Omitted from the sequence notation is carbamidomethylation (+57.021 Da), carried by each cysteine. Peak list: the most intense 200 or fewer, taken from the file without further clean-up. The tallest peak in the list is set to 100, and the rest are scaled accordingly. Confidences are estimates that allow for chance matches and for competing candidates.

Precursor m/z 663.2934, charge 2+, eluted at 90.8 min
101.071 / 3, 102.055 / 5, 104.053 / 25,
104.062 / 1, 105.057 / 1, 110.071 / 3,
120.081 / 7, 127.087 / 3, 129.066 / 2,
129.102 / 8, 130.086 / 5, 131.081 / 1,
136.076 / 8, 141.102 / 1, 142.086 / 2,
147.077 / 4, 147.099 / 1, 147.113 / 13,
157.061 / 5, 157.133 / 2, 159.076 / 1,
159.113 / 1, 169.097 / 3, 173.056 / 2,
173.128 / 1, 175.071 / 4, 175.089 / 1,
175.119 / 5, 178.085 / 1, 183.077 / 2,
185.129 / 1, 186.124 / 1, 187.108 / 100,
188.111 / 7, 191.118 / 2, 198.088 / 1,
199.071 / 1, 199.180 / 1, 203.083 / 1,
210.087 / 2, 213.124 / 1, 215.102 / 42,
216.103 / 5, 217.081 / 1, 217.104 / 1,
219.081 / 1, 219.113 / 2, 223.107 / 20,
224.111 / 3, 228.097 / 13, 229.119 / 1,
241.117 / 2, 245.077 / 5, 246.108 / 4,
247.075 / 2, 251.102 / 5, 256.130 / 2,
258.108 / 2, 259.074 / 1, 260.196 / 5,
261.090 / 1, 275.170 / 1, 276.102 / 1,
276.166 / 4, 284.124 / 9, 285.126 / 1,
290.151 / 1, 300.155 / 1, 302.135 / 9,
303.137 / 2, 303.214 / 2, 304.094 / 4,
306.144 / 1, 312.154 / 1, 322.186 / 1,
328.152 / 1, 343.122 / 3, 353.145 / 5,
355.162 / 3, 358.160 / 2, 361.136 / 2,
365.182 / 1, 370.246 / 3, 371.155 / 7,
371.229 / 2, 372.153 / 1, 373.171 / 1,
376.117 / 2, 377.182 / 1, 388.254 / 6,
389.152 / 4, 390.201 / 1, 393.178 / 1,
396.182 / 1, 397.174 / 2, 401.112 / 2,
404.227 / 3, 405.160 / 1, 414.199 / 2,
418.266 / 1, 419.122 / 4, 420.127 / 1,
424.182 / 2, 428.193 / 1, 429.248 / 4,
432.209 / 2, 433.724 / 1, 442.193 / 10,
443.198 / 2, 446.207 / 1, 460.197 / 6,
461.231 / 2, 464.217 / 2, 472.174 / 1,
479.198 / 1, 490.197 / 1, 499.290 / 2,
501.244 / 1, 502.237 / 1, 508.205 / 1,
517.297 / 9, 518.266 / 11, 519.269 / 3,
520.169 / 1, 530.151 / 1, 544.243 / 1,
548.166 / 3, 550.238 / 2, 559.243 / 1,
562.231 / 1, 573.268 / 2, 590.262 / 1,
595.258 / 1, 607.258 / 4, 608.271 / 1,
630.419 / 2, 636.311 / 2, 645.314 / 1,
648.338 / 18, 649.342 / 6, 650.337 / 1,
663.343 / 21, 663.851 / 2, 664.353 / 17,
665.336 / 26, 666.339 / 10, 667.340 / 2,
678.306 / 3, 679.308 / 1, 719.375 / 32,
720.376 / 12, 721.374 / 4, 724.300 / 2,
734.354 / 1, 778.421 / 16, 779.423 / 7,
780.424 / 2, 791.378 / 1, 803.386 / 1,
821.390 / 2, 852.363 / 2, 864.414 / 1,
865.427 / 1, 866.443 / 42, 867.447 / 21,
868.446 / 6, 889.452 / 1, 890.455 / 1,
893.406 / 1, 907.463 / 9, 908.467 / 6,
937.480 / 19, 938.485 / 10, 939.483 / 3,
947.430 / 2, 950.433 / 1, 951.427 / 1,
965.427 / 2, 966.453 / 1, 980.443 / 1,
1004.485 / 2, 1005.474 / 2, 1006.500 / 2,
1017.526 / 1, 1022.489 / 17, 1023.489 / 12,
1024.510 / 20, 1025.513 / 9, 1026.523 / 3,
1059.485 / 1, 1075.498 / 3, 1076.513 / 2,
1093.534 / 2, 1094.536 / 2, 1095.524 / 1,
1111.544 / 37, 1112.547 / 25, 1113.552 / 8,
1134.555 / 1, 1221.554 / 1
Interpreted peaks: 175.119 [y1+], 276.166 [y2+], 404.227 [y3+], 518.266 [y4+], 665.336 [y5+], 778.421 [y6+], 907.463 [y7+], 1022.489 [y8+], 173.056 [b2+], 304.094 [b3+], 419.122 [b4+], 548.166 [b5+], 501.244 [y4-NH3+], 889.452 [y7-H2O+], 1004.485 [y8-H2O+], 401.112 [b4-H2O+], 530.151 [b5-H2O+], 276.102 [a3+], 520.169 [a5+], 101.071 [immonium Q], 102.055 [immonium E], 104.053 [immonium M], 120.081 [immonium F], 105.057 [immonium M M+1], 420.127 [b4+ M+1], 519.269 [y4+ M+1], 666.339 [y5+ M+1], 667.340 [y5+ M+2], 779.423 [y6+ M+1], 780.424 [y6+ M+2], 908.467 [y7+ M+1], 1023.489 [y8+ M+1]
Best hit: DGMDELFNQTR
Reliability: 0.99
Lower-ranked matches: none in contention
PTMs: none | Elemental formula: C54H84N16O21S | Theoretical neutral mass: 1324.5718 Da | Share of listed intensity explained: 19% | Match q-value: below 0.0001
Probably co-isolated: DVSSAFAMEQIK (2+), giving 147.113 [y1+], 215.102 [b2+], 260.196 [y2+], 302.135 [b3+], 388.254 [y3+], 517.297 [y4+], 648.338 [y5+], 678.306 [b7+], 719.375 [y6+], 866.443 [y7+], 937.480 [y8+], 1024.510 [y9+], 1111.544 [y10+]

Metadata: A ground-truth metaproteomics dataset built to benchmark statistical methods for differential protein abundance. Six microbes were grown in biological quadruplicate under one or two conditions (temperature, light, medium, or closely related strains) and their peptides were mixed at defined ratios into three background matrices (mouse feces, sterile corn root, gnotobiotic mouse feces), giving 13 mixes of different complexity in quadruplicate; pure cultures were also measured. For digestion, trypsin was used. Mass spectrometer Orbitrap Exploris 480, fragmentation HCD.